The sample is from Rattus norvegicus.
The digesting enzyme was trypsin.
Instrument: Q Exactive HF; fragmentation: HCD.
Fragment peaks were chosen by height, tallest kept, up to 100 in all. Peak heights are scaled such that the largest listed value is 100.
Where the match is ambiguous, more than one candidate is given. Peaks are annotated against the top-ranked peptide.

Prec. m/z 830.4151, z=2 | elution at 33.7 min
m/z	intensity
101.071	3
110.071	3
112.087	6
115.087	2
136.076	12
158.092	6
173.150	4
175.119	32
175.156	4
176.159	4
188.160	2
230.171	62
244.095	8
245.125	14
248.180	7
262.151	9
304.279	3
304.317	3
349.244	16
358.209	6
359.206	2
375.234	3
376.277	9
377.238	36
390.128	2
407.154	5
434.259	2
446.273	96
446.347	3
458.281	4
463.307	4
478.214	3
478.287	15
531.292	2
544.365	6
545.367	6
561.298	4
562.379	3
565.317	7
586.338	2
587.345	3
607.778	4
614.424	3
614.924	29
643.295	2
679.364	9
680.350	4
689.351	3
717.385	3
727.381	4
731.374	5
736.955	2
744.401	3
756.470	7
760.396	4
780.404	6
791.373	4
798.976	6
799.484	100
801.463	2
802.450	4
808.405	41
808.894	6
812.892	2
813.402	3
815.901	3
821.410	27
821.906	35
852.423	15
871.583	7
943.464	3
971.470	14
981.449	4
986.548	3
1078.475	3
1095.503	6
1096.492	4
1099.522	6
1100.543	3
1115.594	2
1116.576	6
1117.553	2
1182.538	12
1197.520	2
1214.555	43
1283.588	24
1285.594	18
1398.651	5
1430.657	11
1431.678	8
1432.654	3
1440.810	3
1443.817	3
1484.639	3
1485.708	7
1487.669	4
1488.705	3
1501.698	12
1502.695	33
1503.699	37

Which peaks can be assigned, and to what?
immonium Q 101.071 | immonium R-NH3 112.087 | immonium Y 136.076 | y1-NH3 158.092 | y1 175.119 | cleaved tag 230.171 | int NE 244.095 | y2-NH3 245.125 | y2 262.151 | a1 349.244 | y3-NH3 358.209 | y3 375.234 | b1 377.238 | int NEY 407.154 | y4 446.273 | b2 478.287 | y5 561.298 | b3 565.317 | b4 679.364 | y6 689.351 | a5 780.404 | b5-NH3 791.373 | b5 808.405 | parent-H2O^2 821.410 | parent-NH3^2 821.906 | y7 852.423 | b6 971.470 | y9-NH3 1078.475 | y9 1095.503 | b7 1099.522 | y10 1182.538 | b8-NH3 1197.520 | b8 1214.555 | y11 1283.588 | b9 1285.594 | b11 1485.708

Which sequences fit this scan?
(tmt)-FTSNEYQDALSR
Confidence in the match: very high

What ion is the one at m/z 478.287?
m/z 478.287: b2, the first 2 residues (FT), charge 1+.

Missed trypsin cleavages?
Missed sites: 0.

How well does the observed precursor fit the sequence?
The deviation from the calculated m/z of 830.4124 is +3.2 ppm.

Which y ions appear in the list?
y1, y2, y3, y4, y5, y6, y7, y9, y10 and y11.